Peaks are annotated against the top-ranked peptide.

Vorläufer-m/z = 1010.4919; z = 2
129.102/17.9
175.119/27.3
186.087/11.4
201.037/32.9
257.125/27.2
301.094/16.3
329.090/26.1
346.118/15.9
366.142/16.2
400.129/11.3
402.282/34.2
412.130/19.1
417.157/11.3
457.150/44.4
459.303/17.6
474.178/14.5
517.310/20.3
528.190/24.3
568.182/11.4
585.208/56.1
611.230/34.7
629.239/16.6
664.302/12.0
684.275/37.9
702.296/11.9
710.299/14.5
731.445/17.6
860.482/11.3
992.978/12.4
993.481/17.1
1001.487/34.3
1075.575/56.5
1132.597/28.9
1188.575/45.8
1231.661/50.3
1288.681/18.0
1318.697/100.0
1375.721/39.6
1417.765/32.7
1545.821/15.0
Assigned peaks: 175.12 [y1]; 402.28 [y3]; 517.31 [y4]; 731.45 [y6]; 860.48 [y7]; 1075.58 [y9]; 1231.66 [y11]; 1318.70 [y12]; 1417.77 [y13]; 1545.82 [y14]; 329.09 [b2-H2O]; 457.15 [b3-H2O]; 585.21 [b4-H2O]; 684.28 [b5-H2O]; 1001.49 [parent-H2O^2]; 257.13 [internal QQ]; 417.16 [internal C[Carbamidomethyl]QQ]
Top candidate: E[Carbamidomethyl]C[Carbamidomethyl]QQVSGVSQETIDKVR
ID confidence: leaning, 70%
Could also be: other (doubtful, 30%)

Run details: Species sampled: Tenebrio molitor. Experimental condition: material: ovary; time: 1 days post-eclosion. Protein cleavage by trypsin. Precursors were fragmented using HCD; instrument: Q Exactive HF.